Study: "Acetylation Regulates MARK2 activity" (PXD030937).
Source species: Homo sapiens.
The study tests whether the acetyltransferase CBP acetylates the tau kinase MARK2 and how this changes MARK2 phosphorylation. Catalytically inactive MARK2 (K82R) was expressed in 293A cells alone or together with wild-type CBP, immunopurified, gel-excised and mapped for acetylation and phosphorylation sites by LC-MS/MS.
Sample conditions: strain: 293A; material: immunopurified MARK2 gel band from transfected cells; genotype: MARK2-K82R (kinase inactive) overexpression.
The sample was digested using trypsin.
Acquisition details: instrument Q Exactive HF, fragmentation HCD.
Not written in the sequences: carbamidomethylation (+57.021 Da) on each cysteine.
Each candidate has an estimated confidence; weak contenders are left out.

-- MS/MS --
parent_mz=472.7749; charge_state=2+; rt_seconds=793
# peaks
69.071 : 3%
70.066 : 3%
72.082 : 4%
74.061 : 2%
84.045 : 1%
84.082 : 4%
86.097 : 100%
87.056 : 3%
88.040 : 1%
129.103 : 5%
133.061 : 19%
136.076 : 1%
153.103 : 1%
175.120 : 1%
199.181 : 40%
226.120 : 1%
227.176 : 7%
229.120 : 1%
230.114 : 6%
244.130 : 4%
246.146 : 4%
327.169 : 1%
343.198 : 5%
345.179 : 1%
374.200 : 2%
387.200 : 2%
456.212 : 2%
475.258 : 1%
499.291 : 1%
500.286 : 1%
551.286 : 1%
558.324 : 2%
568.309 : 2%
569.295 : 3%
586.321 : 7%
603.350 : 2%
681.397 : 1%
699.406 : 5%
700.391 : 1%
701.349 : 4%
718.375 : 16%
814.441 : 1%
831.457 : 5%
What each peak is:
74.061 imm(T)
84.045 imm(Q-NH3)
84.082 imm(K-NH3)
86.097 imm(L/I)
87.056 imm(N)
88.040 imm(D)
133.061 y(1)
199.181 a(2)
227.176 b(2)
229.120 y(2)-NH3
230.114 int TQ
244.130 int DK
246.146 y(2)
327.169 int DKT-H2O
343.198 int TQL
345.179 int DKT
374.200 y(3)
475.258 y(4)
586.321 y(5)-NH3
603.350 y(5)
681.397 b(6)-H2O
699.406 b(6)
701.349 y(6)-NH3
718.375 y(6)
814.441 y(7)-NH3
831.457 y(7)
Peptide candidates: {"IIDKTQLN": "99%"}
PTMs: none
Formula: C41H73N11O14
Monoisotopic mass: 943.5338 Da
Mass error: +1.5 ppm
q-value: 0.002
Measured neutral mass: 943.535 Da
Termini: one end was not made by the enzyme
Residues whose order the peaks leave open: none